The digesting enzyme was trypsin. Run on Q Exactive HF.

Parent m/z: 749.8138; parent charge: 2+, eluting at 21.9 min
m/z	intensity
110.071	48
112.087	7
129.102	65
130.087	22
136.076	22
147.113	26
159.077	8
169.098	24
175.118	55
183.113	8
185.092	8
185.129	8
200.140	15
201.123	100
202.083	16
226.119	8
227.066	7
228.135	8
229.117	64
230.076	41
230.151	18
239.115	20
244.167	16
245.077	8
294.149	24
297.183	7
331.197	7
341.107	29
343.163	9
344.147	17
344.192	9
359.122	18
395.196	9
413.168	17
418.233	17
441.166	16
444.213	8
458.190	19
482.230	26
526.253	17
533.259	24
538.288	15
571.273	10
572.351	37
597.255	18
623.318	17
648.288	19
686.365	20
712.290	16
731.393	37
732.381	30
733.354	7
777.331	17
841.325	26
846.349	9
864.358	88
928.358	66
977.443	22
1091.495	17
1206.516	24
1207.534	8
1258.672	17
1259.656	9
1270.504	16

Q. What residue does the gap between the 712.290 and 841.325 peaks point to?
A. The two peaks differ by 129.035; this matches glutamate (E), residue mass 129.043.

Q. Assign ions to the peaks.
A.
129.102  y1-H2O
130.087  y1-NH3
147.113  y1
201.123  a2
229.117  b2
230.151  y2-CH4SO
294.149  y2
331.197  y3-CH4SO
341.107  internal EDN-H2O
343.163  internal DNL
344.147  b3
359.122  internal EDN
395.196  y3
418.233  y4-CH4SO
441.166  b4-NH3
444.213  internal NLSE
458.190  b4
482.230  y4
533.259  y5-CH4SO
571.273  b5
597.255  y5
648.288  y6-CH4SO
712.290  y6
777.331  y7-CH4SO
841.325  y7
864.358  y8-CH4SO
928.358  y8
977.443  y9-CH4SO
1091.495  y10-CH4SO
1206.516  y11-CH4SO
1270.504  y11

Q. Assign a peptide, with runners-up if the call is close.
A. VEDNLSEDDSTM[+15.9949]K
Assignment confidence: 99%

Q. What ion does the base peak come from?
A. That peak, m/z 201.123, is a2: the first 2 residues (VE), charge 1+, minus CO.

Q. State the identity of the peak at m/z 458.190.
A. Assignment for m/z 458.190: b4, i.e. the first 4 residues (VEDN), charge 1+.

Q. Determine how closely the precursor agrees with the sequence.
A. Error -0.7 ppm vs. calculated m/z 749.8143.

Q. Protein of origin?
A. Serine/threonine-protein kinase PTK2/STK2 (PTK2, P47116), residues 706 to 718.